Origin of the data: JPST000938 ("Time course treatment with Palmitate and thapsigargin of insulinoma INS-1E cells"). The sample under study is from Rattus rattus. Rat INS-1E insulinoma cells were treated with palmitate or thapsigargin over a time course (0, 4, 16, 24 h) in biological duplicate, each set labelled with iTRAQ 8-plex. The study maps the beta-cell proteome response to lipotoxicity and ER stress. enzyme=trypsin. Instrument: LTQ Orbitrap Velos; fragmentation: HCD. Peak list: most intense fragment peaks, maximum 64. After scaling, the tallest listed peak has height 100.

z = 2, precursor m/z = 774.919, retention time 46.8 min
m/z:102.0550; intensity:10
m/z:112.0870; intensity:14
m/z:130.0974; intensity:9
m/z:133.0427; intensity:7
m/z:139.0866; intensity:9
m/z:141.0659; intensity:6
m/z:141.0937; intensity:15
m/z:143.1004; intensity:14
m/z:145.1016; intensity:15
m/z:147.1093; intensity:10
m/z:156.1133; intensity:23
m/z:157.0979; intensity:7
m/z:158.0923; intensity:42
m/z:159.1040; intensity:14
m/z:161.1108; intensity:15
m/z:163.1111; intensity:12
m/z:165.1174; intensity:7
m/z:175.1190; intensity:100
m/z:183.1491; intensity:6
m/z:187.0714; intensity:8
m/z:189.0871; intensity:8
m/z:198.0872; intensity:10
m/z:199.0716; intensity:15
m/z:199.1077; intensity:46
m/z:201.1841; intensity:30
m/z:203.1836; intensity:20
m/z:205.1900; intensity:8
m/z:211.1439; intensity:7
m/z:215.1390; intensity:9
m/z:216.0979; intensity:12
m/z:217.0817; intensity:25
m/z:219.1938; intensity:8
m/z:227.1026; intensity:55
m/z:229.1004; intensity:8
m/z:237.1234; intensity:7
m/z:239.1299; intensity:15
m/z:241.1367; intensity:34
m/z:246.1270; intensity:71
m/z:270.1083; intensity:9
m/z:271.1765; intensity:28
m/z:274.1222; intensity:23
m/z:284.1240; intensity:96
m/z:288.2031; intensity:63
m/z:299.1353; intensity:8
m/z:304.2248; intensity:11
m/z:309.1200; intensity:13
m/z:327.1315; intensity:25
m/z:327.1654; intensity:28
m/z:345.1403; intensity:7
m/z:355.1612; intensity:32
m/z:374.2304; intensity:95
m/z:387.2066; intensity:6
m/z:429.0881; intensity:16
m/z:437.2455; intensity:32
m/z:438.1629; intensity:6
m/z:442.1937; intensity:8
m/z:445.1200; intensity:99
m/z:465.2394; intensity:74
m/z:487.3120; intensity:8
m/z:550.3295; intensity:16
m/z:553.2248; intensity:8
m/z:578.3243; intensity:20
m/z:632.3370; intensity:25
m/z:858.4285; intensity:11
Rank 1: (+304.21)-C(+57.02)LLPEGASELR
Confidence: 99%
Not ruled out: none in contention
Modified residues: an iTRAQ 8-plex tag on the N-terminus and carbamidomethylation on C1; Molecular formula: C59[13C]7H113N18[15N]O21S; Theoretical neutral mass: 1547.8284 Da; Intensity explained: 41%; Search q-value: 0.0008; Source protein: Aminopeptidase B (Rnpep, O09175)
Fragment matches:
m/z:102.0550; intensity:10; annotation:imm. E
m/z:112.0870; intensity:14; annotation:imm. R-NH3
m/z:130.0974; intensity:9; annotation:unknown
m/z:133.0427; intensity:7; annotation:imm. C(cam)
m/z:139.0866; intensity:9; annotation:unknown
m/z:141.0659; intensity:6; annotation:unknown
m/z:141.0937; intensity:15; annotation:unknown
m/z:143.1004; intensity:14; annotation:unknown
m/z:145.1016; intensity:15; annotation:unknown
m/z:147.1093; intensity:10; annotation:unknown
m/z:156.1133; intensity:23; annotation:unknown
m/z:157.0979; intensity:7; annotation:unknown
m/z:158.0923; intensity:42; annotation:y1-NH3+
m/z:159.1040; intensity:14; annotation:unknown
m/z:161.1108; intensity:15; annotation:unknown
m/z:163.1111; intensity:12; annotation:unknown
m/z:165.1174; intensity:7; annotation:unknown
m/z:175.1190; intensity:100; annotation:y1+
m/z:183.1491; intensity:6; annotation:unknown
m/z:187.0714; intensity:8; annotation:unknown
m/z:189.0871; intensity:8; annotation:unknown
m/z:198.0872; intensity:10; annotation:internal GAS-H2O
m/z:199.0716; intensity:15; annotation:unknown
m/z:199.1077; intensity:46; annotation:unknown
m/z:201.1841; intensity:30; annotation:unknown
m/z:203.1836; intensity:20; annotation:unknown
m/z:205.1900; intensity:8; annotation:unknown
m/z:211.1439; intensity:7; annotation:unknown
m/z:215.1390; intensity:9; annotation:unknown
m/z:216.0979; intensity:12; annotation:internal GAS
m/z:217.0817; intensity:25; annotation:unknown
m/z:219.1938; intensity:8; annotation:unknown
m/z:227.1026; intensity:55; annotation:unknown
m/z:229.1004; intensity:8; annotation:unknown
m/z:237.1234; intensity:7; annotation:unknown
m/z:239.1299; intensity:15; annotation:unknown
m/z:241.1367; intensity:34; annotation:unknown
m/z:246.1270; intensity:71; annotation:unknown
m/z:270.1083; intensity:9; annotation:unknown
m/z:271.1765; intensity:28; annotation:y2-NH3+
m/z:274.1222; intensity:23; annotation:unknown
m/z:284.1240; intensity:96; annotation:internal PEG
m/z:288.2031; intensity:63; annotation:y2+
m/z:299.1353; intensity:8; annotation:unknown
m/z:304.2248; intensity:11; annotation:unknown
m/z:309.1200; intensity:13; annotation:unknown
m/z:327.1315; intensity:25; annotation:unknown
m/z:327.1654; intensity:28; annotation:unknown
m/z:345.1403; intensity:7; annotation:internal EGAS
m/z:355.1612; intensity:32; annotation:internal PEGA
m/z:374.2304; intensity:95; annotation:unknown
m/z:387.2066; intensity:6; annotation:unknown
m/z:429.0881; intensity:16; annotation:unknown
m/z:437.2455; intensity:32; annotation:a1+
m/z:438.1629; intensity:6; annotation:unknown
m/z:442.1937; intensity:8; annotation:internal PEGAS
m/z:445.1200; intensity:99; annotation:unknown
m/z:465.2394; intensity:74; annotation:b1+
m/z:487.3120; intensity:8; annotation:unknown
m/z:550.3295; intensity:16; annotation:a2+
m/z:553.2248; intensity:8; annotation:unknown
m/z:578.3243; intensity:20; annotation:b2+
m/z:632.3370; intensity:25; annotation:y6+
m/z:858.4285; intensity:11; annotation:y8+